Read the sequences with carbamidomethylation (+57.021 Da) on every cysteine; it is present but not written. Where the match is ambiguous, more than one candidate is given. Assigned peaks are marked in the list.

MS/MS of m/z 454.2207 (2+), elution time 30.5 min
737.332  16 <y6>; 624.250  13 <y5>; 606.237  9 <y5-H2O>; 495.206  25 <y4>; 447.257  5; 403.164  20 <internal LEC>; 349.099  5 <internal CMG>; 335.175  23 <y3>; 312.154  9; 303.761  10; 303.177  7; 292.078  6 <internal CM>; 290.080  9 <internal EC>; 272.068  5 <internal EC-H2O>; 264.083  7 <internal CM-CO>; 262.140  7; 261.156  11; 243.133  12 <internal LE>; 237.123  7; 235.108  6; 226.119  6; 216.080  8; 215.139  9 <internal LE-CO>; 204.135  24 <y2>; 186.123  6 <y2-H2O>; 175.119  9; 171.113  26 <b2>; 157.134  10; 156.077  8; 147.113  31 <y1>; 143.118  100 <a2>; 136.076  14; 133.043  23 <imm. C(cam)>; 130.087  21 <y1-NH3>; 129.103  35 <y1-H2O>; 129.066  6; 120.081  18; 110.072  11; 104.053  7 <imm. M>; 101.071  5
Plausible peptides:
#1 AVLECMGK: high
Formula: C37H66N10O12S2
Matched intensity: 74%
Bond coverage: 6 of 7
Protein: 3-hydroxyisobutyrate dehydrogenase, mitochondrial (Hibadh, Q9V8M5)
Position in protein: 174-181
Precursor neutral mass: 906.427 Da

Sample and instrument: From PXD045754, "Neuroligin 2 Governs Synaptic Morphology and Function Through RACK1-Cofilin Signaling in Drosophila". Sample species: Drosophila melanogaster. The study asks how Drosophila Neuroligin 2 (DNlg2) controls F-actin assembly at the neuromuscular junction. Mass spectrometry was used to find DNlg2-interacting proteins. One experiment used GFP-Trap pull-down of EGFP-tagged DNlg2 against a GFP-only control. The other used GST pull-downs of the extracellular and intracellular DNlg2 fragments incubated with adult fly head lysate. The sample: extract: affinity pull-down. Cleavage enzyme: trypsin. Acquisition details: instrument Q Exactive, fragmentation HCD.